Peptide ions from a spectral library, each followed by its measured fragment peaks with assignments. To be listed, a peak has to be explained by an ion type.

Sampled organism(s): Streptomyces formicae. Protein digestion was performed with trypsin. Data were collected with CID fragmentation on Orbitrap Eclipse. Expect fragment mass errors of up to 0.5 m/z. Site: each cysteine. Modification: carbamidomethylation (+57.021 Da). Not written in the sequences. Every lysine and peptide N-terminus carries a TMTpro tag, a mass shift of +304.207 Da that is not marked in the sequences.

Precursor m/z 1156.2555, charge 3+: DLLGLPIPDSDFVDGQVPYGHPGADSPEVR
```text
420.3 107 = b1
533.3 95 = b2
587.3 482 = y5
588.4 129 = y5 M+1
646.5 173 = b3
691.3 261 = y13^2+
703.5 247 = b4
816.6 664 = b5
817.5 274 = b5 M+1
833.4 254 = y16^2+
927.5 999 = y9
928.5 511 = y9 M+1
1014.5 126 = y19^2+
1026.7 899 = b7
1027.7 337 = b7 M+1
1043.5 102 = b17^2+
1115.0 86 = y21^2+
1121.6 194 = y11
1122.5 75 = y11 M+1
1221.5 225 = y23^2+
1238.8 181 = b9
1239.7 127 = b9 M+1
1270.6 147 = b21^2+
1326.6 327 = y25^2+
1381.7 962 = y13
1411.7 118 = y27^2+
1441.2 548 = b25^2+
1480.8 83 = y14
1597.8 78 = b28^2+
1647.3 93 = b29^2+
1665.8 111 = y16
1666.8 127 = y16 M+1
1802.0 244 = b14
1803.0 299 = b14 M+1
```
Probability correct: 0.99

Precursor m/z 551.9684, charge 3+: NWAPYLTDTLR
```text
338.7 557 = b3^2+
389.3 21 = y3
419.3 47 = b1
468.7 94 = b5^2+
480.8 103 = y8-18^2+
487.3 24 = y4-17
489.8 999 = y8^2+
504.3 83 = y4
525.3 259 = y9^2+ or b6^2+
575.8 59 = b7^2+
605.4 463 = y5 or b2
676.4 648 = b3
677.4 130 = b3 M+1
718.4 66 = y6
881.5 39 = y7
936.5 36 = b5
960.5 64 = y8-18
978.6 617 = y8
979.5 237 = y8 M+1
```
Probability correct: 0.99

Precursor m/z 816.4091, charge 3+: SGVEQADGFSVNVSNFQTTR
```text
377.3 93 = y3
487.3 55 = y4-18
505.4 122 = y4
524.8 138 = b8^2+ or y9-18^2+
548.4 50 = b3
598.3 161 = b9^2+
632.8 164 = b10-18^2+
641.9 83 = b10^2+
652.4 211 = y5
677.4 44 = b4
682.4 390 = b11-18^2+
728.9 32 = y13^2+
766.3 90 = y6
789.0 72 = b13-18^2+
797.9 999 = b13^2+
835.4 43 = y7-18
841.4 48 = b14^2+
853.4 529 = y7
854.5 119 = y7 M+1
876.6 63 = b6
889.4 52 = b15-18^2+
952.5 104 = y8
972.0 279 = b16^2+
991.5 86 = b7
1036.0 89 = b17^2+
1048.5 163 = b8
1066.5 321 = y9
1086.5 107 = b18^2+
1128.1 89 = b19-18^2+
1137.0 46 = b19^2+
1165.6 63 = y10
1195.7 173 = b9
1196.6 35 = b9 M+1
1252.7 82 = y11
1253.6 31 = y11 M+1
1264.6 46 = b10-18
1282.7 47 = b10
1381.6 82 = b11
```
Probability correct: 0.99

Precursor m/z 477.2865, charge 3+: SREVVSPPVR
```text
158.1 43 = y1-17
175.1 240 = y1
274.7 117 = b2^2+
339.2 152 = b3^2+
371.2 39 = y3
388.8 59 = b4^2+
438.3 102 = b5^2+
442.2 248 = y8^2+
468.3 239 = y4
471.2 449 = prec-18^3+
481.9 150 = b6^2+
555.3 262 = y5
578.8 218 = b8^2+
628.4 999 = b9^2+
654.4 153 = y6
660.4 127 = b3-17
753.5 63 = y7
759.4 134 = b4-17
882.5 76 = y8
```
Probability correct: 0.99

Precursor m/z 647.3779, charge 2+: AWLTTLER
```text
348.2 134 = a1
376.3 356 = b1
518.3 118 = y4
562.3 224 = b2
619.4 238 = y5
638.5 999 = prec-18^2+
675.4 187 = b3
732.3 147 = y6
776.4 262 = b4
918.5 429 = y7
972.6 111 = b6-18
990.6 164 = b6
1119.6 615 = b7
```
Probability correct: 0.99